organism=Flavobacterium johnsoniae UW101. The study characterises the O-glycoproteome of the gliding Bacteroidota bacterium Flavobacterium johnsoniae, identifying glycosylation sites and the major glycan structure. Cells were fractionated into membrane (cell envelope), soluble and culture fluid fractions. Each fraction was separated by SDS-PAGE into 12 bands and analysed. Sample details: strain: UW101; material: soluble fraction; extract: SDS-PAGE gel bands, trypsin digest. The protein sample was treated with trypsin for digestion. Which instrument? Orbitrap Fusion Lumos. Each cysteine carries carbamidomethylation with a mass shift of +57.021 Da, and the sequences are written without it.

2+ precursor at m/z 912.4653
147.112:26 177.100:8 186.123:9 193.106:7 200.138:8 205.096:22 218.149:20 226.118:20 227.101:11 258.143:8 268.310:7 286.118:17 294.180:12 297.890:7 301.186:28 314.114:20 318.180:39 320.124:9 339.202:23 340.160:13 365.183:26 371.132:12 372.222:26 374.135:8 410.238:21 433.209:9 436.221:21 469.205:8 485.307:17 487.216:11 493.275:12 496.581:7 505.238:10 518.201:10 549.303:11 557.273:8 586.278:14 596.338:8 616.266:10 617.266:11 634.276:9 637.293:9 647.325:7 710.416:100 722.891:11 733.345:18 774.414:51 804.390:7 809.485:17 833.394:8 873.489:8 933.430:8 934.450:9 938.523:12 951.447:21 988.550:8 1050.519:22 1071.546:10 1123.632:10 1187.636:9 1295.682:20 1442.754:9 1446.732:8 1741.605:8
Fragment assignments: y1 = 147.112; a2 = 177.100; y2-H2O = 200.138; b2 = 205.096; y2 = 218.149; y3-CH4SO = 301.186; b3 = 318.180; FGD internal = 320.124; PQL internal = 339.202; y3 = 365.183; y4-CH4SO = 372.222; PQLA internal = 410.238; y4 = 436.221; y5-CH4SO = 485.307; y5 = 549.303; PQLAM[Oxidation] internal = 557.273; b6 = 637.293; y7-CH4SO = 710.416; y7 = 774.414; y8-CH4SO = 809.485; y8 = 873.489; y9-CH4SO = 938.523; b9 = 951.447; b10 = 1050.519; y11 = 1187.636; y13-CH4SO = 1295.682; y14-CH4SO = 1442.754
Shortlist:
  FGIFGDGKEVPQLAM[Oxidation]AK	99%
PTMs: oxidation on M15
Precursor mass error: -7.0 ppm
Intensity explained: 61%
Backbone bonds with an ion: 10 of 16
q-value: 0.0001
Protein: 3-methyl-2-oxobutanoate dehydrogenase (2-methylpropanoyl-transferring) (Fjoh_4512, A5FBA2)
Organism: Flavobacterium johnsoniae
Measured neutral mass: 1822.916 Da